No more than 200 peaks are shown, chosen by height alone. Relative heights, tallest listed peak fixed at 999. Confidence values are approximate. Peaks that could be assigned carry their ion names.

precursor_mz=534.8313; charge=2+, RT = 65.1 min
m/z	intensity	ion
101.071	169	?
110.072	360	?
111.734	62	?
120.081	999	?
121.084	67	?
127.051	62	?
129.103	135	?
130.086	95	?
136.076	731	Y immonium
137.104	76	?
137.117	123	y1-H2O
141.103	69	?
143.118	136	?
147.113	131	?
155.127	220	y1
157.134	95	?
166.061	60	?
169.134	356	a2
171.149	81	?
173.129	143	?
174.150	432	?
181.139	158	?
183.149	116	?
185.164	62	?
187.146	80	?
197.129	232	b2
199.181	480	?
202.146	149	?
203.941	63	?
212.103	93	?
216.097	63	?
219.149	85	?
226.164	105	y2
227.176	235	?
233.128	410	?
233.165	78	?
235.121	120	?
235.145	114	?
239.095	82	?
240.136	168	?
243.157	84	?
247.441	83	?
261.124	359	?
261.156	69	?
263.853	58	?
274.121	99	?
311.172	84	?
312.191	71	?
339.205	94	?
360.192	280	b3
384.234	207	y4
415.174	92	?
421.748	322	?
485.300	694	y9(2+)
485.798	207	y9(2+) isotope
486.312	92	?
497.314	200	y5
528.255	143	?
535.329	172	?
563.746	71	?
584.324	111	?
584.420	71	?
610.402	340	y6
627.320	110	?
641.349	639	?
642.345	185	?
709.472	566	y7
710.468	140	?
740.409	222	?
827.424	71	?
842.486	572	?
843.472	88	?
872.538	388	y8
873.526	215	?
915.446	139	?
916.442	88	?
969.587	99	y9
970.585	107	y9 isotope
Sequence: VPYVIISAAK[+8.0142]
Match confidence: 99%
Also possible: none in contention
Modifications: a heavy SILAC label on K10 | Monoisotopic mass: 1067.6470 Da | Error: +1.0 ppm | Explained intensity: 32% | Organism: Homo sapiens | Neutral mass: 1067.648 Da | Order taken from the database: S7-A8

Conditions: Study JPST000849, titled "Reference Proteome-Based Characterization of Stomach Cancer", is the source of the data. The sample is from Homo sapiens. Gastric cancer cell lysates mixed with a heavy SILAC-labelled reference proteome, digested, peptides fractionated, and fractions analysed by LC-MS/MS on a Q Exactive. Sample details: strain: SNU-1; material: cells; health: stomach cancer; fraction: fraction 7. The digest was prepared with trypsin. Recorded with HCD fragmentation (instrument: Q Exactive).